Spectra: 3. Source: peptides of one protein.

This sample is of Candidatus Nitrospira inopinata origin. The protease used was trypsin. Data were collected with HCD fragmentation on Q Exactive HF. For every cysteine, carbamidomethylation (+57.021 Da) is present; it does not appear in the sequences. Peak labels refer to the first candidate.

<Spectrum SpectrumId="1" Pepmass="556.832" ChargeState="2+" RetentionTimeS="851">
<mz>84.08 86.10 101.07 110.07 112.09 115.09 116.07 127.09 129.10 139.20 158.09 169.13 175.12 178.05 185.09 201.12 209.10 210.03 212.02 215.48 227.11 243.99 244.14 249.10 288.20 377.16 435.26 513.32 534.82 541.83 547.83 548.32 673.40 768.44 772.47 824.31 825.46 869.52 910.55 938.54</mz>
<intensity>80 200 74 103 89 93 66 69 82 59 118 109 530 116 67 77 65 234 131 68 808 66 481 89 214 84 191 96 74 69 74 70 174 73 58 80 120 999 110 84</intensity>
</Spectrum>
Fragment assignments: 175.12 (y1 +R), 288.20 (y2 +L), 673.40 (y6), 772.47 (y7 +V), 869.52 (y8 +P), 435.26 (y8++), 513.32 (y9++ +R), 244.14 (b2 +SR), 768.44 (b7), 825.46 (b8 +G), 938.54 (b9 +L), 158.09 (y1-NH3), 227.11 (b2-NH3), 910.55 (a9), 547.83 (precursor-H2O++), 548.32 (precursor-NH3++), 201.12 (internal VT), 86.10 (immonium L/I), 101.07 (immonium Q), 112.09 (immonium R-NH3)
Ranking:
- SRPVTVQGLR 99%

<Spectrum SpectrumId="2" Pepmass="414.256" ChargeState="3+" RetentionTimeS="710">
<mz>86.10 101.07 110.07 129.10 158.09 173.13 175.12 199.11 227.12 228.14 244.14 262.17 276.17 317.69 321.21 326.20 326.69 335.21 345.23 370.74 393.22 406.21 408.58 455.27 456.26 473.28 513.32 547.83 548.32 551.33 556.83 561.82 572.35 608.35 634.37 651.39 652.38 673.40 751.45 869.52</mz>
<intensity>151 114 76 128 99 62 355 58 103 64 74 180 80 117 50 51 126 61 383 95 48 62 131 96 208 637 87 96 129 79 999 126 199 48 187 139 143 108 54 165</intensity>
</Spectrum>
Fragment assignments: 175.12 (y1 +R), 345.23 (y3 +GL), 473.28 (y4 +Q), 572.35 (y5 +V), 673.40 (y6 +T), 869.52 (y8 +PV), 513.32 (y9++ +R), 556.83 (y10++ +S), 335.21 (b6++), 158.09 (y1-NH3), 455.27 (y4-H2O), 456.26 (y4-NH3), 547.83 (y10-H2O++), 548.32 (y10-NH3++), 199.11 (b2-NH3), 551.33 (b5-NH3), 276.17 (b5-NH3++), 651.39 (b6-H2O), 652.38 (b6-NH3), 326.20 (b6-H2O++), 326.69 (b6-NH3++), 751.45 (b7-NH3), 408.58 (precursor-NH3+++), 244.14 (internal SR), 86.10 (immonium L/I), 101.07 (immonium Q)
Ranking:
- KSRPVTVQGLR 99%

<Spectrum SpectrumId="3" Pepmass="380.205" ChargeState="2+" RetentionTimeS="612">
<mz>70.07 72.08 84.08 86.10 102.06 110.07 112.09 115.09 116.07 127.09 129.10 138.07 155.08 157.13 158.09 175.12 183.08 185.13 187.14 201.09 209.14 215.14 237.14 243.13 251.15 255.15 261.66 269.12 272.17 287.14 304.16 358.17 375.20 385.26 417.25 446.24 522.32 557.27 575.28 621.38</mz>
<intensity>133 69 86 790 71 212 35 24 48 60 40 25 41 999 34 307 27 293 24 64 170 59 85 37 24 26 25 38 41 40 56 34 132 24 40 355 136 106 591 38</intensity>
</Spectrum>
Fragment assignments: 175.12 (y1 +R), 304.16 (y2 +E), 375.20 (y3 +A), 446.24 (y4 +A), 575.28 (y5 +E), 185.13 (b2 +AL), 158.09 (y1-NH3), 287.14 (y2-NH3), 358.17 (y3-NH3), 557.27 (y5-H2O), 157.13 (a2), 183.08 (internal EA-H2O), 201.09 (internal EA), 215.14 (internal LE-CO), 243.13 (internal LE), 86.10 (immonium L/I), 102.06 (immonium E), 112.09 (immonium R-NH3)
Ranking:
- ALEAAER 99%

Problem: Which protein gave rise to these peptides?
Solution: Putative Ferredoxin-NADP(+) reductase (NITINOP_2791, A0A0S4KTH1).

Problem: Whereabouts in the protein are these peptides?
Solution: KSRPVTVQGLR (404-414), SRPVTVQGLR (405-414), ALEAAER (415-421).

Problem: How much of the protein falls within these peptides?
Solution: Residue count: 18 covered of 450 total (4%).